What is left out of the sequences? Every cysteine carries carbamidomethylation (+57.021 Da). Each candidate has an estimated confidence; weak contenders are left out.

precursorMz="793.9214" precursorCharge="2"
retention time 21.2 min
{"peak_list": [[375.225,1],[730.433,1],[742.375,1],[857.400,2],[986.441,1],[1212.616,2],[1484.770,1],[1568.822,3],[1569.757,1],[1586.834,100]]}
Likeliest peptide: EVDRLEDELIVEK - 90%
Monoisotopic mass: 1585.8199 Da; Precursor error: +5.2 ppm; Intensity explained: 95%; Bond coverage: 4 of 12; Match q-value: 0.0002; Neutral mass: 1585.828 Da; Order not fixed by the main ion series: E1-E6, V11-K13
Marked peaks:
* 1586.834 = precursor
* 1212.616 = b10
* 857.400 = b7
* 375.225 = y3
* 986.441 = b8
* 730.433 = y6
* 742.375 = b6

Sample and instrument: Protein digestion was performed with trypsin. Spectrometer: timsTOF Pro.